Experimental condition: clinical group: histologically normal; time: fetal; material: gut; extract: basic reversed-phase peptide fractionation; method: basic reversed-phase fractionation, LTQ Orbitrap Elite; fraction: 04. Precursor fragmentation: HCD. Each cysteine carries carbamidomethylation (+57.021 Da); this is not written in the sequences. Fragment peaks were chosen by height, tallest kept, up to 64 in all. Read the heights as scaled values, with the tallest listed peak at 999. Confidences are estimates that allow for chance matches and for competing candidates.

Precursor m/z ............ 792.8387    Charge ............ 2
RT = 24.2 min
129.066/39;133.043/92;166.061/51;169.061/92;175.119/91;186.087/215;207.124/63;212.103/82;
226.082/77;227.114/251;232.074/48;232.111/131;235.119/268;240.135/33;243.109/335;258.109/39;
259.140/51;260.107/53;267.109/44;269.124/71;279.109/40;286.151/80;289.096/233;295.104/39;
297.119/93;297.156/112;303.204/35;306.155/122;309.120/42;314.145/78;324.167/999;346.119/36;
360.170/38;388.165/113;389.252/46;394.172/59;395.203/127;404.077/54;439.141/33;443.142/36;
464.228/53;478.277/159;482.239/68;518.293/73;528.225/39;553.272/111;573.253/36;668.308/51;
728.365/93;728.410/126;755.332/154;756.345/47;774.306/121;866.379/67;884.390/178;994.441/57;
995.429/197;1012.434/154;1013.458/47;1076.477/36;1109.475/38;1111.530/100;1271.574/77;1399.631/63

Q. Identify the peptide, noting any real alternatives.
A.
1. GQGACVQESDASAPHA	0.99

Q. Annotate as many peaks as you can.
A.
int GA 129.066
Imm-C(cam) 133.043
b2-NH3 169.061
b2 186.087
int PH-CO 207.124
b3-NH3 226.082
y2 227.114
int AC 232.074
int CV-CO 232.111
int PH 235.119
b3 243.109
int QE 258.109
int CV 260.107
a4 286.151
int GAC 289.096
b4-NH3 297.119
y3-H2O 306.155
b4 314.145
y3 324.167
int CVQ 388.165
y4 395.203
y5-H2O 464.228
y5 482.239
y6 553.272
y8 755.332
y10 1012.434

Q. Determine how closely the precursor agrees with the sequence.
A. Calculation gives m/z 792.8390, hence an error of -0.4 ppm.